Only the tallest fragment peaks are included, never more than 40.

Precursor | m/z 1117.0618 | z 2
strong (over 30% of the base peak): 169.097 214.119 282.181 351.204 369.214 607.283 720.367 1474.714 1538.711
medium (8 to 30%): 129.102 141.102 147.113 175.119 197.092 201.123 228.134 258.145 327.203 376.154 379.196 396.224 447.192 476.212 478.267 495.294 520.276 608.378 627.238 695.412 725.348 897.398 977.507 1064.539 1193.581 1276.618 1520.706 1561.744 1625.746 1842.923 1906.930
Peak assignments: y1 at 147.113; y4 at 607.283; y5 at 720.367; y8 at 977.507; y9 at 1064.539; y10 at 1193.581; y13 at 1538.711; y14 at 1625.746; y17 at 1906.930; b2 at 214.119; b3 at 327.203; b5 at 495.294; b6 at 608.378; b7 at 695.412; y1-H2O at 129.102; y2-NH3 at 258.145; y3-NH3 at 476.212; y11-CH4SO at 1276.618; y13-CH4SO at 1474.714; y13-H2O at 1520.706; y14-CH4SO at 1561.744; y17-CH4SO at 1842.923; b2-NH3 at 197.092; b5-NH3 at 478.267; internal PA-CO at 141.102; internal PA at 169.097; internal LS at 201.123; internal NL at 228.134; internal LPA at 282.181; internal PALS at 369.214; internal NLPA at 396.224
Ranking:
1. VNLPALSPTM(+15.99)ESGSIINW(+31.99)QK | probable, 90%
Modified residues: oxidation on M10 and dioxidation on W18
Elemental formula: C97H157N25O33S
Theoretical neutral mass: 2232.1096 Da
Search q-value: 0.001
Precursor neutral mass: 2232.109 Da
Residues the ladder does not order: V1-N2, P4-A5, P8-M10, G13-I15, N17-Q19

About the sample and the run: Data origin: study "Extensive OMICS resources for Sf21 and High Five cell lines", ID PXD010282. The study's record names Spodoptera frugiperda and Trichoplusia ni. Recorded for this sample: strain: Sf21; material: cells; extract: tryptic peptides, high pH reversed-phase prefractionated; method: MaxQuant Andromeda peak list, HCD FTMS. Cleaved with trypsin. Fragments with a clear isotope pattern were recalculated as singly charged ions.